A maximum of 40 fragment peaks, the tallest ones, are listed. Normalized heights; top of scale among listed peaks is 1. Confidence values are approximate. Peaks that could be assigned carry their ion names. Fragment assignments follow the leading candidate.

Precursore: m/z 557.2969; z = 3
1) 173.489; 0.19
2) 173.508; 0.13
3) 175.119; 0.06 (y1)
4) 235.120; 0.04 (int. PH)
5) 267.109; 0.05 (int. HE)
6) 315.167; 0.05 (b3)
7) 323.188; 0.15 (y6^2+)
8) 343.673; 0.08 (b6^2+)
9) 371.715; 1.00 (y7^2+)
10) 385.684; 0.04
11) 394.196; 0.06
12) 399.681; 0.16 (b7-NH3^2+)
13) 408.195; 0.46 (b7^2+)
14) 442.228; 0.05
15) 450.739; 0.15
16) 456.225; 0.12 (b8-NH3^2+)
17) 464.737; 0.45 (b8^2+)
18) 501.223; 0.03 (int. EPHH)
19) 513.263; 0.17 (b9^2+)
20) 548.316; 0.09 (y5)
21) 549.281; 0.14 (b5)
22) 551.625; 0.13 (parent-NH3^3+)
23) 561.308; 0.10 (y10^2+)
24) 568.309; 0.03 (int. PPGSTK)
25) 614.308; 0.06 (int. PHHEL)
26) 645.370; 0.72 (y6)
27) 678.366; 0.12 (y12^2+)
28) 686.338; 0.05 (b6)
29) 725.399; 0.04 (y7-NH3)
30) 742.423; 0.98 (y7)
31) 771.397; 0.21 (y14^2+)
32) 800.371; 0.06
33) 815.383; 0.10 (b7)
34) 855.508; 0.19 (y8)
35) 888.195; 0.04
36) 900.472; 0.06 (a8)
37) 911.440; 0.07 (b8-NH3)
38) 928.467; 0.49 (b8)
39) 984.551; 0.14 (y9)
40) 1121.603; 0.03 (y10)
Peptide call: KGEPHHELPPGSTKR (prob. 0.99)
PTMs: none
Theoretical neutral mass: 1668.8696 Da
Share of listed intensity explained: 90%
Cleavages seen: 9 of 14
Source protein: Cellular tumor antigen p53 (TP53, P04637)
Precursor neutral mass: 1668.869 Da
Stretches of unproven order: G2-E3, P4-H5, G11-K14

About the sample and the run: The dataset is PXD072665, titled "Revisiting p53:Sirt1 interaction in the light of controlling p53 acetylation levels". Sample source (organism): Homo sapiens. Conditions of this sample: material: recombinant acetylated p53 with Sirt1; genotype: p53 wild type (tetrameric), acetylated by p300; treatment: Sirt1 deacetylation with NAD+; time: 0 min after Sirt1 addition; extract: ArgC digest. Which fragmentation method? HCD.